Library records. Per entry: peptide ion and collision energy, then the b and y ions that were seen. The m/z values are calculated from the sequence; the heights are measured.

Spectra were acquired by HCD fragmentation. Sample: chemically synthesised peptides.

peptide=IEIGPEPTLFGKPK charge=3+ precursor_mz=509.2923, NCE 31
147.113 6 y1
243.134 72 b2
244.166 36 y2
288.679 4 y5^2+
345.221 2 y6^2+
356.218 4 b3
372.261 4 y3
413.239 10 b4
429.282 23 y4
444.271 45 y8^2+
510.292 4 b5
557.319 41 y10^2+
576.350 56 y5
585.830 51 y11^2+
639.335 20 b6
642.372 25 y12^2+
689.434 31 y6
706.893 9 y13^2+
790.482 23 y7
837.435 4 b8
887.535 100 y8
950.519 1 b9
1016.578 5 y9
1113.630 5 y10
1170.652 9 y11

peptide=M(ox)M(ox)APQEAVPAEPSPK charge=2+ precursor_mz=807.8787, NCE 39
147.113 7 y1
244.166 65 y2
295.078 79 b2
331.198 12 y3
366.115 18 b3
428.250 66 y4
557.293 6 y5
628.330 4 y6
725.383 100 y7
824.451 10 y8
895.488 8 y9
1024.531 6 y10
1249.642 10 y12
1320.679 1 y13

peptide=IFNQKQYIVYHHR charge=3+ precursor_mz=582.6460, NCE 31
175.119 54 y1
225.122 15 y3^2+
261.160 15 b2
306.654 15 y4^2+
356.188 15 y5^2+
449.237 46 y3
461.743 8 b7^2+
494.262 8 y7^2+
518.285 8 b8^2+
612.300 92 y4
622.338 23 y9^2+
686.368 23 y10^2+
711.369 100 y5
743.389 62 y11^2+
759.415 23 b6
816.923 31 y12^2+
824.453 31 y6
922.478 23 b7
987.516 31 y7
1035.562 15 b8
1115.574 23 y8

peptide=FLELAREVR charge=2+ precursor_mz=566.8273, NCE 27
175.119 20 y1
261.160 12 b2
274.187 100 y2
372.230 19 y6^2+
390.202 6 b3
403.230 2 y3
436.751 3 y7^2+
493.293 3 y8^2+
630.368 2 y5
730.425 4 b6
859.467 71 b7
872.495 2 y7
958.536 13 b8

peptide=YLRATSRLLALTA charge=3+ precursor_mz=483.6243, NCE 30
191.103 23 y2
424.741 2 b7^2+
481.283 1 b8^2+
537.825 6 b9^2+
573.343 61 b10^2+
629.885 100 b11^2+
680.409 38 b12^2+